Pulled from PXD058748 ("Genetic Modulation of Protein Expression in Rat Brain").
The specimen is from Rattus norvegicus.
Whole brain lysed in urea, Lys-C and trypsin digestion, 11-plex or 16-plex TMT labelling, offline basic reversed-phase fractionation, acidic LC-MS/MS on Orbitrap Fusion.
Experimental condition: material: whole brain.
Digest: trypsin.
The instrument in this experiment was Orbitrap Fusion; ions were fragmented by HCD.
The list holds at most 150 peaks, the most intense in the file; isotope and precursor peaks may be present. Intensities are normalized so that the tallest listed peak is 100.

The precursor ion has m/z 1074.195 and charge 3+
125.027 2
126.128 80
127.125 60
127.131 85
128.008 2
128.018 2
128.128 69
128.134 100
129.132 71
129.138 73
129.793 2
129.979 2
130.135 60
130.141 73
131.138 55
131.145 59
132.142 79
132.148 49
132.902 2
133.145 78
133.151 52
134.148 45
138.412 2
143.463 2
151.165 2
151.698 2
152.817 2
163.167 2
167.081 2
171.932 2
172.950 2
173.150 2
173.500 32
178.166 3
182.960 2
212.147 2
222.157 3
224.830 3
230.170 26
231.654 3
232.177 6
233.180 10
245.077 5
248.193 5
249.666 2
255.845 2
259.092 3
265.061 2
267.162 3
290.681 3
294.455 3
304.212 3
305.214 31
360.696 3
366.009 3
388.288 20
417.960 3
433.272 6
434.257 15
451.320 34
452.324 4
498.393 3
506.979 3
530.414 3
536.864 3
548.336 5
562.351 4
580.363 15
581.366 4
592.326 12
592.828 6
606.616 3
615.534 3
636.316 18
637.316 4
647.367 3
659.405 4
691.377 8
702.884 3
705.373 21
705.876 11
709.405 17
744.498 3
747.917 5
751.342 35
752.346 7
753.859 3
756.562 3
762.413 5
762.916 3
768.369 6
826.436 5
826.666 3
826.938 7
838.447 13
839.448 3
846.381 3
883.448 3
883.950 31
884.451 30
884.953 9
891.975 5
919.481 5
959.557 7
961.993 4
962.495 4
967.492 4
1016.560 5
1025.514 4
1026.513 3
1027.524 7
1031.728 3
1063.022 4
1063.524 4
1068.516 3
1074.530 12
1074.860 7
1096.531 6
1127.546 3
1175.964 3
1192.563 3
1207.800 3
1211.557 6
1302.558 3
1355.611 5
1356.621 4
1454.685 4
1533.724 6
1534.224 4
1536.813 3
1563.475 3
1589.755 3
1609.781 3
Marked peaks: 451.320 [y(1)] | 580.363 [y(2)] | 290.681 [y(2)^2] | 709.405 [y(3)] | 838.447 [y(4)] | 967.492 [y(5)] | 1096.531 [y(6)] | 1211.557 [y(7)] | 1355.611 [y(9)] | 1454.685 [y(10)] | 434.257 [b(1)] | 636.316 [b(3)] | 751.342 [b(4)] | 592.326 [b(5)^2] | 705.373 [b(7)^2] | 826.436 [b(9)^2] | 883.950 [b(10)^2] | 961.993 [b(12)^2] | 1063.022 [b(14)^2] | 1127.546 [b(15)^2] | 562.351 [y(2)-H2O] | 1068.516 [prec-NH3^3] | 245.077 [internal-ED] | 259.092 [internal-EE] | 548.336 [internal-DK[+304.2071]] | 659.405 [internal-K[+304.2071]PE] | 305.214 [tag ion] | 126.128 [tag reporter] | 127.125 [tag reporter] | 127.131 [tag reporter] | 128.128 [tag reporter] | 128.134 [tag reporter] | 129.132 [tag reporter] | 129.138 [tag reporter] | 130.135 [tag reporter] | 130.141 [tag reporter] | 131.138 [tag reporter] | 131.145 [tag reporter] | 132.142 [tag reporter] | 132.148 [tag reporter] | 133.145 [tag reporter] | 133.151 [tag reporter] | 134.148 [tag reporter] | 452.324 [y(1) iso1] | 581.366 [y(2) iso1] | 592.828 [b(5)^2 iso1] | 637.316 [b(3) iso1] | 705.876 [b(7)^2 iso1] | 752.346 [b(4) iso1] | 826.938 [b(9)^2 iso1] | 839.448 [y(4) iso1] | 884.451 [b(10)^2 iso1] | 884.953 [b(10)^2 iso2] | 962.495 [b(12)^2 iso1] | 1063.524 [b(14)^2 iso1] | 1356.621 [y(9) iso1]
Top candidate: [+304.2071]-ESDDK[+304.2071]PEIEDVGSDEEEEEK[+304.2071]
Reliability: secure, 99%
Formula: C116[13C]21H217N25[15N]6O56
Matched intensity: 81%
Cleavages seen: 16 of 19
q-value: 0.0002
Precursor neutral mass: 3219.563 Da
Residues the ladder does not order: S2-D3, P6-E7, I8-E9